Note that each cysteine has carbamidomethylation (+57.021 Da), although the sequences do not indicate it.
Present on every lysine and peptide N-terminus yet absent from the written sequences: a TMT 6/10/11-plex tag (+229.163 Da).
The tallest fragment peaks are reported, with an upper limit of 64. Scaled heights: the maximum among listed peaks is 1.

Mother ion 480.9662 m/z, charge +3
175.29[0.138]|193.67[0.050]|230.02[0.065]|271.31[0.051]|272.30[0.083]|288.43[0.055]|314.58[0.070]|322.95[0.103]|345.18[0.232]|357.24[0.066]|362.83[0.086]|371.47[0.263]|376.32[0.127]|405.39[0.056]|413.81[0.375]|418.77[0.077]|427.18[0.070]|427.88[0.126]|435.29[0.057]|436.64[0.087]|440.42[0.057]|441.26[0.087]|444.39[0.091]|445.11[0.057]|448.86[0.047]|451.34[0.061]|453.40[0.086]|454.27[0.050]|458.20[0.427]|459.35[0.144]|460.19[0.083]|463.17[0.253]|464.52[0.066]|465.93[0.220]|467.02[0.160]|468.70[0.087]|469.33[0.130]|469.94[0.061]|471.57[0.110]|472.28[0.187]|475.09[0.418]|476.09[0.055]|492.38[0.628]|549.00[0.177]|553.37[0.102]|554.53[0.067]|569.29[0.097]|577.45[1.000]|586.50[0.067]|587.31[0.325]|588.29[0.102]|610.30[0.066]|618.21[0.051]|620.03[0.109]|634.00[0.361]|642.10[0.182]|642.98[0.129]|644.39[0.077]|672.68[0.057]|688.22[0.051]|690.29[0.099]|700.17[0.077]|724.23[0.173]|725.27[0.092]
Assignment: RAIGNIELGIR
Reliability: near certain
Lower-ranked matches: none
Modified residues: only the fixed ones
Molecular formula: C60[13C]4H114N19[15N]O17
Error: -0.5 ppm
Bonds covered: 7 of 10
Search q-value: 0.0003
Source protein: Microtubule-associated protein 1B (MAP1B, P46821)
Protein's organism: Homo sapiens
Measured neutral mass: 1439.877 Da
Matched peaks: {"345.18": "y3", "371.47": "b5^2+", "436.64": "y8^2+", "441.26": "y4-NH3", "458.20": "y4", "459.35": "y4 13C", "475.09": "precursor-H2O^3+", "492.38": "b7^2+", "549.00": "b8^2+", "553.37": "b3-NH3", "577.45": "b9^2+", "587.31": "y5", "588.29": "y5 13C", "634.00": "b10^2+"}

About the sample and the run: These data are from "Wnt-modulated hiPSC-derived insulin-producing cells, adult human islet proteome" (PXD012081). The specimen is from Homo sapiens. Sample conditions: run type: fraction series; material: hiPSC-derived pancreatic endocrine cells and adult pancreatic islets (mixed in TMT pool); extract: basic pH reversed-phase peptide fraction. The proteins underwent trypsin digestion. Peptides were fragmented with CID and the spectra were recorded on Orbitrap Fusion. Fragment m/z values are accurate only to about 0.5.